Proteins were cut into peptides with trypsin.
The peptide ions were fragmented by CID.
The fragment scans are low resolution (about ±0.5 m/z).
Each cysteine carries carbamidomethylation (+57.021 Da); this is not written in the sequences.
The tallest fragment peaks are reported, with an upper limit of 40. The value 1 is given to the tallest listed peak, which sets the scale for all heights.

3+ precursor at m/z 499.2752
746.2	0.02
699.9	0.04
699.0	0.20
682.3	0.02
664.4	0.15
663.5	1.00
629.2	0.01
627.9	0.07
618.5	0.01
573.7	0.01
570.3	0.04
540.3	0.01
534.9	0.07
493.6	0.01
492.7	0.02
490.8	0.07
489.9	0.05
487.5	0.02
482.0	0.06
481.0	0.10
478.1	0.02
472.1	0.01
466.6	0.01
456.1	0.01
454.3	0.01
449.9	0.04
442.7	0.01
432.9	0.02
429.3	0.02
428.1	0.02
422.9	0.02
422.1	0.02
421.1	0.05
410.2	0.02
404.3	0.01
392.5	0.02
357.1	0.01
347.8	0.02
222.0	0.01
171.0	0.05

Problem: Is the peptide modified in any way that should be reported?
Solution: No reportable modification.

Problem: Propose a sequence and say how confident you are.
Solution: VAADAAVDTPAAKPAK (confident, 99%)

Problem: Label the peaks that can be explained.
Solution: 663.5: y14^2; 699.0: y15^2; 481.0: b6-18; 627.9: y13^2; 534.9: y11^2; 171.0: b2; 449.9: y9^2; 410.2: b5-18

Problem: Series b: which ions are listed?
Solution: b2.

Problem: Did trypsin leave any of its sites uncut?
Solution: Count: 0.

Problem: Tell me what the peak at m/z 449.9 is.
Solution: The ion y9^2 gives the peak at m/z 449.9; it corresponds to the last 9 residues (DTPAAKPAK), charge 2+.

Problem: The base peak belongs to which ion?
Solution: At m/z 663.5: y14^2, corresponding to the last 14 residues (ADAAVDTPAAKPAK), charge 2+.